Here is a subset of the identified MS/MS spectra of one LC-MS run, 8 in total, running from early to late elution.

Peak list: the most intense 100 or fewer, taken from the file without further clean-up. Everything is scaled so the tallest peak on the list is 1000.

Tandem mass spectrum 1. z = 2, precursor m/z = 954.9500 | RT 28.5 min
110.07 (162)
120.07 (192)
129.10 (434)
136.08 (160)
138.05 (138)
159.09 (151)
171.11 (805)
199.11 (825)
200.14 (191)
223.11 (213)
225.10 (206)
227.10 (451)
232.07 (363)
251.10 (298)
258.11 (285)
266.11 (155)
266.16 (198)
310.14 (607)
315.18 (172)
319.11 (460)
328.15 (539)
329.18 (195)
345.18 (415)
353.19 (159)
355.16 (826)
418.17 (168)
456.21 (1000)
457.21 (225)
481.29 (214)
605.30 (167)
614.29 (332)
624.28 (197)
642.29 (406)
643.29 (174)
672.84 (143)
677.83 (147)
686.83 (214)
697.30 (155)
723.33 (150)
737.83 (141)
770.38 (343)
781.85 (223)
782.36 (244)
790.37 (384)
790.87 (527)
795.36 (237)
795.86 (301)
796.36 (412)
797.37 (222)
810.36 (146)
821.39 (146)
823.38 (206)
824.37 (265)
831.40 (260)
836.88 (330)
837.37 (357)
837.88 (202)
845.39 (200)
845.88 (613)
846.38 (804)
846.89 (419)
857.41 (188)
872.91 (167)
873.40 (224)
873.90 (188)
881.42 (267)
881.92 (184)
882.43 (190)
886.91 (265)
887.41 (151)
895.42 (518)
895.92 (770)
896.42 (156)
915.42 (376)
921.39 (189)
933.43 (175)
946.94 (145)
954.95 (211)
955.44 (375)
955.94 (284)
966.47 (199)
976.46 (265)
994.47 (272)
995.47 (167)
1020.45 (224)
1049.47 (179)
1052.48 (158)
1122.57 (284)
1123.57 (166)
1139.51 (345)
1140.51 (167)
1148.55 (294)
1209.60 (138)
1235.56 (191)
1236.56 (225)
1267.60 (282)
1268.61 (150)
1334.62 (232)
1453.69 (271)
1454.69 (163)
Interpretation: TPEQWKSHKSYSCQVT, very strong
Calculated monoisotopic mass: 1907.8836 Da
Precursor mass error: +1.0 ppm
Bond coverage: 13 of 15
Species: Homo sapiens
Measured neutral mass: 1907.885 Da
Fragment annotation:
110.07	imm(H)
120.07	y1
136.08	imm(Y)
159.09	imm(W)
171.11	a2
199.11	b2
223.11	internal-SY-CO
225.10	internal-SH
227.10	internal-PE
232.07	internal-CQ
251.10	internal-SY
258.11	internal-EQ
266.16	internal-HK
310.14	b3-H2O
315.18	internal-WK
319.11	internal-SCQ
328.15	b3
329.18	y3-H2O
353.19	internal-KSH
355.16	internal-PEQ
418.17	internal-SCQV
456.21	b4
457.21	b4 isotope
481.29	internal-KSHK
605.30	b10++
614.29	a5
624.28	b5-H2O
642.29	b5
643.29	b5 isotope
677.83	b11-H2O++
686.83	b11++
770.38	b6
781.85	b13++
782.36	b13++ isotope
836.88	b14-H2O++
845.88	b14++
846.38	b14++ isotope
846.89	b14++ 2nd isotope
857.41	b7
886.91	b15-NH3++
887.41	b15-NH3++ isotope
895.42	b15++
895.92	b15++ isotope
896.42	b15++ 2nd isotope
915.42	y8
954.95	prec++
955.44	prec++ isotope
955.94	prec++ 2nd isotope
966.47	a8
976.46	b8-H2O
994.47	b8
995.47	b8 isotope
1052.48	y9
1122.57	b9
1123.57	b9 isotope
1139.51	y10
1140.51	y10 isotope
1209.60	b10
1267.60	y11
1268.61	y11 isotope
1453.69	y12
1454.69	y12 isotope

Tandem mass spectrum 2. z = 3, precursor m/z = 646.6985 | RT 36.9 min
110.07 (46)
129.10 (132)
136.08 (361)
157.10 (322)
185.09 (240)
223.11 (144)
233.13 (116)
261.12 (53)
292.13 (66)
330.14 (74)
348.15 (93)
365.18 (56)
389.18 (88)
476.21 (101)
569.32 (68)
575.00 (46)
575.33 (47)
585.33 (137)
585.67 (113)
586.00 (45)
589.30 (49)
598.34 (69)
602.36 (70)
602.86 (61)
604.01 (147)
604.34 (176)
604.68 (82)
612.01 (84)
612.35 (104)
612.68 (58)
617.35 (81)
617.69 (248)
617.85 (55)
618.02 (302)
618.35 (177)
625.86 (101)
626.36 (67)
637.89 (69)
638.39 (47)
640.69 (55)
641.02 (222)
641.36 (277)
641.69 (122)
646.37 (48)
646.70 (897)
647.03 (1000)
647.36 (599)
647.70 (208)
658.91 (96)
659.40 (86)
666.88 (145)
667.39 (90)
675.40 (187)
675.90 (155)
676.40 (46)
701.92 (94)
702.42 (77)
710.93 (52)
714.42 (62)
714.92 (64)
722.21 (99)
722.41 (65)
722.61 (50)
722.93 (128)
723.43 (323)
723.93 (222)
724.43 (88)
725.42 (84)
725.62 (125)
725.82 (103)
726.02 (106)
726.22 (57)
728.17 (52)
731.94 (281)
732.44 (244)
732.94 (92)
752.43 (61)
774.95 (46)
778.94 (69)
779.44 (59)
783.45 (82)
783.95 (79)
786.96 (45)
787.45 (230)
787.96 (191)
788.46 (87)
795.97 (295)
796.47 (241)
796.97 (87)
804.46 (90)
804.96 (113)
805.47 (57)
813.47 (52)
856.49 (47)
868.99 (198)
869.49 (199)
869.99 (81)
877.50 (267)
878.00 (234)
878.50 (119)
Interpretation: SPYQLVLQHSRLRGRQ, strong
Calculated monoisotopic mass: 1937.0708 Da
Precursor mass error: +1.5 ppm
Bond coverage: 7 of 15
Species: Homo sapiens
Measured neutral mass: 1937.074 Da
Fragment annotation:
110.07	imm(H)
136.08	imm(Y)
157.10	a2
185.09	b2
233.13	internal-PY-CO
261.12	internal-PY
292.13	internal-YQ
330.14	b3-H2O
348.15	b3
389.18	internal-PYQ
476.21	b4
569.32	y9++
585.33	y14+++
585.67	y14+++ isotope
586.00	y14+++ 2nd isotope
589.30	b5
617.35	y10-NH3++
617.69	y15+++
617.85	y10-NH3++ isotope
618.02	y15+++ isotope
618.35	y15+++ 2nd isotope
625.86	y10++
626.36	y10++ isotope
640.69	prec-H2O+++
641.02	prec-NH3+++
641.36	prec-NH3+++ isotope
641.69	prec-NH3+++ 2nd isotope
646.70	prec+++
647.03	prec+++ isotope
647.36	prec+++ 2nd isotope
647.70	prec+++ 3rd isotope
666.88	y11-NH3++
667.39	y11-NH3++ isotope
675.40	y11++
675.90	y11++ isotope
676.40	y11++ 2nd isotope
714.42	internal-PYQLVL
722.93	y12-H2O++
723.43	y12-NH3++
723.93	y12-NH3++ isotope
724.43	y12-NH3++ 2nd isotope
731.94	y12++
732.44	y12++ isotope
732.94	y12++ 2nd isotope
786.96	y13-H2O++
787.45	y13-NH3++
787.96	y13-NH3++ isotope
788.46	y13-NH3++ 2nd isotope
795.97	y13++
796.47	y13++ isotope
796.97	y13++ 2nd isotope
868.99	y14-NH3++
869.49	y14-NH3++ isotope
869.99	y14-NH3++ 2nd isotope
877.50	y14++
878.00	y14++ isotope
878.50	y14++ 2nd isotope

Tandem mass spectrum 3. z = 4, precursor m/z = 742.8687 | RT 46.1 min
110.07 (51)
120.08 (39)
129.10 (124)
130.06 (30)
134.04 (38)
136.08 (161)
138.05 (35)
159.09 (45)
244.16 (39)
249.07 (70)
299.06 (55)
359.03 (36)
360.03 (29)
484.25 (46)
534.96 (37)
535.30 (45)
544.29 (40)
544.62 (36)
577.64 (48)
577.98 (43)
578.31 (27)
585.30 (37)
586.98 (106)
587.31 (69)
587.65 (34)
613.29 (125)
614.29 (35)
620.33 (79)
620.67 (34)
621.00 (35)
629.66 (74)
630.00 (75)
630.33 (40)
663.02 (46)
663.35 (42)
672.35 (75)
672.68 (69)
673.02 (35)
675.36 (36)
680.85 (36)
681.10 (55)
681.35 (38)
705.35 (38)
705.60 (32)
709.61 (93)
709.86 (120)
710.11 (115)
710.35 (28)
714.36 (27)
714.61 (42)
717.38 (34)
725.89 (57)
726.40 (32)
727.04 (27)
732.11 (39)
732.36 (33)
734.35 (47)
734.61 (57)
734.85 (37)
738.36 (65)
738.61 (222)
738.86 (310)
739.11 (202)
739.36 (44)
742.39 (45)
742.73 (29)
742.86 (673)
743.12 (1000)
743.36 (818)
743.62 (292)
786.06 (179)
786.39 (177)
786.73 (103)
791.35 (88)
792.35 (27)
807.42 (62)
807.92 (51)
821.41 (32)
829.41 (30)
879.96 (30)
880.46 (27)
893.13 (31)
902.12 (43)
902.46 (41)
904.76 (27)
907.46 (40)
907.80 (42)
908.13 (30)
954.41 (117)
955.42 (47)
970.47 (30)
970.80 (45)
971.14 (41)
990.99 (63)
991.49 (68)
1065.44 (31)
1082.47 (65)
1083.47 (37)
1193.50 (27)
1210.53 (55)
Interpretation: RTPEEIRRISQTYQQQYGRSLEDD, strong
Calculated monoisotopic mass: 2967.4435 Da
Precursor mass error: +0.7 ppm
Bond coverage: 9 of 23
Species: Homo sapiens
Measured neutral mass: 2967.446 Da
Fragment annotation:
134.04	y1
136.08	imm(Y)
249.07	y2
484.25	b4
544.29	b13+++
544.62	b13+++ isotope
585.30	a5
586.98	b14+++
587.31	b14+++ isotope
587.65	b14+++ 2nd isotope
613.29	b5
614.29	b5 isotope
629.66	b15+++
630.00	b15+++ isotope
630.33	b15+++ 2nd isotope
672.35	b16+++
672.68	b16+++ isotope
673.02	b16+++ 2nd isotope
675.36	b11-NH3++
725.89	b12-NH3++
726.40	b12-NH3++ isotope
738.36	prec-H2O++++
738.61	prec-NH3++++
738.86	prec-NH3++++ isotope
739.11	prec-NH3++++ 2nd isotope
739.36	prec-NH3++++ 3rd isotope
742.86	prec++++
743.12	prec++++ isotope
743.36	prec++++ 2nd isotope
743.62	prec++++ 3rd isotope
786.06	y19+++
786.39	y19+++ isotope
786.73	y19+++ 2nd isotope
791.35	y7
792.35	y7 isotope
807.42	b13-NH3++
807.92	b13-NH3++ isotope
879.96	b14++
880.46	b14++ isotope
907.46	b22+++
907.80	b22+++ isotope
908.13	b22+++ 2nd isotope
954.41	y8
955.42	y8 isotope
1065.44	y9-NH3
1082.47	y9
1193.50	y10-NH3
1210.53	y10

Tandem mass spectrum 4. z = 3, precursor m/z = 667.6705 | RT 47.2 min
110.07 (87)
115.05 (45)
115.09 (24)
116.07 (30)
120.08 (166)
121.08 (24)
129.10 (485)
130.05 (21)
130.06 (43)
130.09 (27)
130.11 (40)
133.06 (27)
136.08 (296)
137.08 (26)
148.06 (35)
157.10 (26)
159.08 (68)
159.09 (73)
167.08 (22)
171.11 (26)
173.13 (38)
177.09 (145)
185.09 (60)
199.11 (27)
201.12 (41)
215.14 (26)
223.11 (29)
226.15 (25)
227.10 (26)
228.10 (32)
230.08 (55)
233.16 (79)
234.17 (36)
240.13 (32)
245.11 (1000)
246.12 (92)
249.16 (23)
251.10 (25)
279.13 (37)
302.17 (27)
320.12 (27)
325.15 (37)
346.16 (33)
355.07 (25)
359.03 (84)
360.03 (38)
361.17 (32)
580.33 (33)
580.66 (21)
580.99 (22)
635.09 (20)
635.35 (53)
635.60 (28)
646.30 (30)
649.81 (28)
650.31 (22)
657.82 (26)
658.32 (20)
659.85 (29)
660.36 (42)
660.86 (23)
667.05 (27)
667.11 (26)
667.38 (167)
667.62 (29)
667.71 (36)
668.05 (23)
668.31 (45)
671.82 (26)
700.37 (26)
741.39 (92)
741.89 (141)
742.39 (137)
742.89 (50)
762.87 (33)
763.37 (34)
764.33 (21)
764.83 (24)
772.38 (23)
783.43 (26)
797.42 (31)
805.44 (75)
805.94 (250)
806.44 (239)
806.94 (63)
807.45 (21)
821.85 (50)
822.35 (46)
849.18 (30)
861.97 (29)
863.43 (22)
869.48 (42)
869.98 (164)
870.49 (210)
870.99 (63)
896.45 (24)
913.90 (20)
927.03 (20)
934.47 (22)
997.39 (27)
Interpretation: KQSNNKYAASSYLSLTPE, very strong
Calculated monoisotopic mass: 1999.9851 Da
Precursor mass error: +2.3 ppm
Bond coverage: 8 of 17
Measured neutral mass: 1999.990 Da
Fragment annotation:
120.08	b2-H2O++
130.05	y1-H2O
136.08	imm(Y)
137.08	imm(Y) isotope
148.06	y1
227.10	y2-H2O
240.13	b2-NH3
245.11	y2
246.12	y2 isotope
302.17	internal-SLT
346.16	y3
671.82	b12++
700.37	b6
762.87	b14-H2O++
763.37	b14-H2O++ isotope
772.38	y14++
863.43	b7
934.47	b8

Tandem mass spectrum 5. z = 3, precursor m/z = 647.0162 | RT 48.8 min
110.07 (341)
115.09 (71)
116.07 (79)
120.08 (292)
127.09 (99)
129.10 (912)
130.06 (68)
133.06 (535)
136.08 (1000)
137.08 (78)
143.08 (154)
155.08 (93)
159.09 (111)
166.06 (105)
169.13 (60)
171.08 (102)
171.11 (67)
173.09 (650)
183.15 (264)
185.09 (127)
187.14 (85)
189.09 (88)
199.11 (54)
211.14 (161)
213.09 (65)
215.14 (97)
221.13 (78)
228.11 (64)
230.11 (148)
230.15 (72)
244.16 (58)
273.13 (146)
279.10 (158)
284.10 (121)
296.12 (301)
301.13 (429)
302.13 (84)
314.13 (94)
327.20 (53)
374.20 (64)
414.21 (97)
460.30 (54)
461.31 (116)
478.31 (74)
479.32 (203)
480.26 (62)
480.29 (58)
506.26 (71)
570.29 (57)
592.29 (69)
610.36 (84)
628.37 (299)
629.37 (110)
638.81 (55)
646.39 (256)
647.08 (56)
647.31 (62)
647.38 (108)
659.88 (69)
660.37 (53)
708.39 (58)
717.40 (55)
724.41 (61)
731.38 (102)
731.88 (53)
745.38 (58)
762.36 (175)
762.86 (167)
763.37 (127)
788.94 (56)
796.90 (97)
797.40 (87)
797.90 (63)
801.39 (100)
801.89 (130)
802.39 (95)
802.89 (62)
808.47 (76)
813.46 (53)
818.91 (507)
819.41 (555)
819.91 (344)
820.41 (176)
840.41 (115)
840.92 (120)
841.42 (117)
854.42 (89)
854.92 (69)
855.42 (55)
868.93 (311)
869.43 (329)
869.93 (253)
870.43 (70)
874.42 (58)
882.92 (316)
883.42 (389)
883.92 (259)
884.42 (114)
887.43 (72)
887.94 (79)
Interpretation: DPTKQYKVMKTIPLYN, very strong
Calculated monoisotopic mass: 1938.0285 Da
Precursor mass error: -0.9 ppm
Bond coverage: 6 of 15
Species: Homo sapiens
Measured neutral mass: 1938.027 Da
Fragment annotation:
133.06	y1
136.08	imm(Y)
137.08	imm(Y) isotope
185.09	a2
213.09	b2
279.10	y2-NH3
296.12	y2
314.13	b3
327.20	internal-PTK
374.20	internal-PLY
506.26	y4
570.29	b5
708.39	b12-H2O++
717.40	b12++
813.46	y13++

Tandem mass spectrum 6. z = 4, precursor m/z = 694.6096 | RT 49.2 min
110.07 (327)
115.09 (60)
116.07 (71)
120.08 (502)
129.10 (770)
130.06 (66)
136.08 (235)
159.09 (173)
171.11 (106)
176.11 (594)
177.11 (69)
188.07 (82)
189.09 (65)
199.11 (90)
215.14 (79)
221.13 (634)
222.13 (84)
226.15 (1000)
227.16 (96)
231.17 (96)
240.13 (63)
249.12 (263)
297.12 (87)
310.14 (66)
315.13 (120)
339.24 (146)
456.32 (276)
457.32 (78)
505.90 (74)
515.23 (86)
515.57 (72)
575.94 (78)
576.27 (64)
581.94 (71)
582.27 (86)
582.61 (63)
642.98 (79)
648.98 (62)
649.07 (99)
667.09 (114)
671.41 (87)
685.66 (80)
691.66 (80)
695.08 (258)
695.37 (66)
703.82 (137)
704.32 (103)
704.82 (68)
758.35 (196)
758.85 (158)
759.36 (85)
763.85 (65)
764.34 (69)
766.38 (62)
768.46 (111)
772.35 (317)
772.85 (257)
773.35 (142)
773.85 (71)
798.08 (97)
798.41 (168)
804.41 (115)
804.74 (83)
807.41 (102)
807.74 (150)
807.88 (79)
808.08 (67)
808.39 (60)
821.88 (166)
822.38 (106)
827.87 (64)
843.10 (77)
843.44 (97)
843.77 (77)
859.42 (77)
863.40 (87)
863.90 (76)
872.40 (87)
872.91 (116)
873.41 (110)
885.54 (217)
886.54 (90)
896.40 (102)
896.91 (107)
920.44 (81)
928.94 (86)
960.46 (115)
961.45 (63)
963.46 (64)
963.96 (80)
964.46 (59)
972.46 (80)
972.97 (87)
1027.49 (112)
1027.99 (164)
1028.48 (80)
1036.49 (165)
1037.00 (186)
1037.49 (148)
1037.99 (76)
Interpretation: FTPTEKDEYACRVNHVTLSQPKIV, strong
Calculated monoisotopic mass: 2774.4061 Da
Precursor mass error: +1.1 ppm
Bond coverage: 7 of 23
Species: Homo sapiens
Measured neutral mass: 2774.409 Da
Fragment annotation:
110.07	imm(H)
120.08	imm(F)
136.08	imm(Y)
221.13	a2
222.13	a2 isotope
231.17	y2
249.12	b2
339.24	internal-PKI
456.32	y4
457.32	y4 isotope
671.41	y6
827.87	b14++
843.10	y22+++
885.54	y8
886.54	y8 isotope
896.40	b15++
896.91	b15++ isotope

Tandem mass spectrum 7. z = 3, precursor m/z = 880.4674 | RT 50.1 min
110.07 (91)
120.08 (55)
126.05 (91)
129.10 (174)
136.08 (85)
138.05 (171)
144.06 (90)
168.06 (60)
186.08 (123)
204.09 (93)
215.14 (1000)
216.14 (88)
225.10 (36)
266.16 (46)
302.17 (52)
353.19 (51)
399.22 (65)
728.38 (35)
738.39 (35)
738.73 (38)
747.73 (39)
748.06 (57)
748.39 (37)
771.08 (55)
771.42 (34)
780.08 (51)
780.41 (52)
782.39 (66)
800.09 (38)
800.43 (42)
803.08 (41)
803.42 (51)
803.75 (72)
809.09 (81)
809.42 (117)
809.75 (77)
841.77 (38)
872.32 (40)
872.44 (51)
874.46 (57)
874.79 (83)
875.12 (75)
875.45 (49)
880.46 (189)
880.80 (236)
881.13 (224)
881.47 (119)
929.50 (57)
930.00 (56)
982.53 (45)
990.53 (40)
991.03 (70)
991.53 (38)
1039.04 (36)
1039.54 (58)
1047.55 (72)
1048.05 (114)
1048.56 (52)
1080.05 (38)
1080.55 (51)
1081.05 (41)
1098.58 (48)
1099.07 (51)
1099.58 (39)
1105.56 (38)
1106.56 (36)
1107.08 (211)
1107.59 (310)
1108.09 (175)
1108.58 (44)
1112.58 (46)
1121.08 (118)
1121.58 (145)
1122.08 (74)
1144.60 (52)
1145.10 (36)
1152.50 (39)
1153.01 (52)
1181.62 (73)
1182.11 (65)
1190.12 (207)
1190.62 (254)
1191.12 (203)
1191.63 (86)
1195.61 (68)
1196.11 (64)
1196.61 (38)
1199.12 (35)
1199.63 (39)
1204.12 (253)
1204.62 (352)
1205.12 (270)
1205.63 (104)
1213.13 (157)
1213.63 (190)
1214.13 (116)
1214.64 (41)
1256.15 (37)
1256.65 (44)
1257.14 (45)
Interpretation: KSHKWDRELISERWKNFPSPV, very strong
Calculated monoisotopic mass: 2638.3768 Da
Precursor mass error: +1.3 ppm
Bond coverage: 9 of 20
Species: Homo sapiens
Measured neutral mass: 2638.380 Da
Fragment annotation:
110.07	imm(H)
120.08	imm(F)
215.14	y2
216.14	y2 isotope
225.10	internal-SH
266.16	internal-HK
302.17	y3
353.19	b3
399.22	y4
782.39	b6
874.46	prec-H2O+++
874.79	prec-H2O+++ isotope
880.46	prec+++
880.80	prec+++ isotope
881.13	prec+++ 2nd isotope
881.47	prec+++ 3rd isotope
929.50	y15++
930.00	y15++ isotope
990.53	b15++
991.03	b15++ isotope
991.53	b15++ 2nd isotope
1047.55	b16++
1048.05	b16++ isotope
1048.56	b16++ 2nd isotope
1080.05	y17++
1080.55	y17++ isotope
1081.05	y17++ 2nd isotope
1112.58	b17-NH3++
1121.08	b17++
1121.58	b17++ isotope
1122.08	b17++ 2nd isotope
1204.12	b19-H2O++
1204.62	b19-H2O++ isotope
1205.12	b19-H2O++ 2nd isotope
1205.63	b19-H2O++ 3rd isotope
1213.13	b19++
1213.63	b19++ isotope
1214.13	b19++ 2nd isotope
1214.64	b19++ 3rd isotope
1256.15	y20++
1256.65	y20++ isotope
1257.14	y20++ 2nd isotope

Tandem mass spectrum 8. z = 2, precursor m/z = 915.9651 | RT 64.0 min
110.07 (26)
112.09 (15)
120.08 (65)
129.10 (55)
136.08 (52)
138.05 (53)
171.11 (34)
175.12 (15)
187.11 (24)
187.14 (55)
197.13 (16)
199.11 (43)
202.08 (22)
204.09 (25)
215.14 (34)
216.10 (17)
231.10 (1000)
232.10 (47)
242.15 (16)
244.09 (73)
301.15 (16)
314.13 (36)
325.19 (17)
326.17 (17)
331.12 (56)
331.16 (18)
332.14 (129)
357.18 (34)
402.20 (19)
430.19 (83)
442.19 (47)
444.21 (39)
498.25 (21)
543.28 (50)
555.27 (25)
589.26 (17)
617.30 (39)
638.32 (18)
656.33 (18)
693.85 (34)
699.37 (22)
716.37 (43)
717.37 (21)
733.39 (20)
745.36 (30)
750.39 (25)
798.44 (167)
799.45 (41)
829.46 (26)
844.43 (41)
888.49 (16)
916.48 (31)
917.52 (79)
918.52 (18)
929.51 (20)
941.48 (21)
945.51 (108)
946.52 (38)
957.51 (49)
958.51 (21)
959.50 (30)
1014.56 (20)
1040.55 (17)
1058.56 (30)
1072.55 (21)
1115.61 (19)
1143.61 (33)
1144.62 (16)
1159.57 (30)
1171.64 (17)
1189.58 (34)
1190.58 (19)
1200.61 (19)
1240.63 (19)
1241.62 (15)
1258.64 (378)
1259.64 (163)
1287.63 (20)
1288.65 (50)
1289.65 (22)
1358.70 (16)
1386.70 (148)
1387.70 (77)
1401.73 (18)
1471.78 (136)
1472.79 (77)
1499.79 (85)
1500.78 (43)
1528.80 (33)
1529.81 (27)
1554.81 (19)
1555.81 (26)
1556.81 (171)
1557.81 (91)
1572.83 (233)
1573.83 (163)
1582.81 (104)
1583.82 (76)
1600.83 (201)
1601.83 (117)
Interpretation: VSNEIVRFPTDQLTPD, very strong
Calculated monoisotopic mass: 1829.9159 Da
Precursor mass error: -0.2 ppm
Bond coverage: 12 of 15
Species: Homo sapiens
Measured neutral mass: 1829.916 Da
Fragment annotation:
112.09	imm(R-NH3)
120.08	imm(F)
171.11	internal-PT-CO
187.11	b2
187.14	internal-LT-CO
197.13	internal-LT-H2O
199.11	internal-PT
202.08	internal-SN
215.14	internal-LT
216.10	internal-NE-CO
231.10	y2
232.10	y2 isotope
242.15	internal-QL
244.09	internal-NE
301.15	b3
314.13	y3-H2O
331.12	internal-SNE
332.14	y3
357.18	internal-NEI
402.20	a4
430.19	b4
442.19	internal-PTDQ
444.21	internal-SNEI
543.28	b5
555.27	y5-H2O
656.33	internal-PTDQLT
693.85	b12++
750.39	b13++
798.44	b7
799.45	b7 isotope
917.52	a8
918.52	a8 isotope
945.51	b8
946.52	b8 isotope
1115.61	a10
1143.61	b10
1144.62	b10 isotope
1189.58	y10
1190.58	y10 isotope
1240.63	b11-H2O
1241.62	b11-H2O isotope
1258.64	b11
1259.64	b11 isotope
1288.65	y11
1289.65	y11 isotope
1358.70	a12
1386.70	b12
1387.70	b12 isotope
1401.73	y12
1471.78	a13
1472.79	a13 isotope
1499.79	b13
1500.78	b13 isotope
1572.83	a14
1573.83	a14 isotope
1582.81	b14-H2O
1583.82	b14-H2O isotope
1600.83	b14
1601.83	b14 isotope

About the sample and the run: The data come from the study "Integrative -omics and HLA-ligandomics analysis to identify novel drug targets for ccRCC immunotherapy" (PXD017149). The sample under study is from Homo sapiens. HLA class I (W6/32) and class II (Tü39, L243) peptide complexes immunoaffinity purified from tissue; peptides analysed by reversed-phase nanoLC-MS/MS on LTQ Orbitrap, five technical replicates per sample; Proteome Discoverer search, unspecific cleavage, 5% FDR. Sample conditions: material: tumor tissue; clinical group: clear cell renal cell carcinoma; extract: HLA class II peptides (Tü39 and L243 immunoprecipitation). No protease was used to prepare these peptides. Mass spectrometer LTQ Orbitrap, fragmentation HCD.